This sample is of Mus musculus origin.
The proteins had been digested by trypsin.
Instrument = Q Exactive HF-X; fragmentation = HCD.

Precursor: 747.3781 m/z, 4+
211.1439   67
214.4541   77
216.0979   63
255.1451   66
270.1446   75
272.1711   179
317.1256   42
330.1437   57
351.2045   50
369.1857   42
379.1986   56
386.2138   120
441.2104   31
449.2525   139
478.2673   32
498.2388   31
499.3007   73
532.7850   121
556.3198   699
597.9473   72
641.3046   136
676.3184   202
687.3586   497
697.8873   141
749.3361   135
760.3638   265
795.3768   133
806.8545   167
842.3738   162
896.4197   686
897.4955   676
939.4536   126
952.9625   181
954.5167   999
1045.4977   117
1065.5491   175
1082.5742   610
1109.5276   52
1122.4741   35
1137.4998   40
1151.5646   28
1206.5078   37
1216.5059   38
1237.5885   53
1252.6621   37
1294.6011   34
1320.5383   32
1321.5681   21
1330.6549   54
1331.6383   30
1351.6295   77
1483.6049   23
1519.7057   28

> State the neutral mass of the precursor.
Using (m/z − 1.00728) × 4, the mass is 2985.483 Da.

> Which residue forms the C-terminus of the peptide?
R (arginine).

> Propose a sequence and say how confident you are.
GMQGPPHPHGIQGGPASQGIQGPLMGLNPR, probability 99%

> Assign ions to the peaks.
272.1711: y_2, 386.2138: y_3, 499.3007: y_4, 556.3198: y_5, 687.3586: y_6, 897.4955: y_8, 449.2525: y_8++, 954.5167: y_9, 1082.5742: y_10, 317.1256: b_3, 1109.5276: b_11, 1237.5885: b_12, 1294.6011: b_13, 1351.6295: b_14, 676.3184: b_14++, 1519.7057: b_16, 760.3638: b_16++, 896.4197: b_19++, 597.9473: b_19+++, 952.9625: b_20++, 1045.4977: b_22++, 255.1451: y_2-NH3, 369.1857: y_3-NH3, 1065.5491: y_10-NH3, 211.1439: internal PL, 216.0979: internal SQ, 441.2104: internal PASQG

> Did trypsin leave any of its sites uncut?
No.

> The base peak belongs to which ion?
The identity of the m/z 954.5167 peak is y_9: the last 9 residues (GPLMGLNPR), charge 1+.

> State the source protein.
pre-mRNA 3' end processing protein WDR33 (Wdr33, Q8K4P0), residues 747 to 776.

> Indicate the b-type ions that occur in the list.
b3, b11, b12, b13, b14, b16, b19, b20 and b22.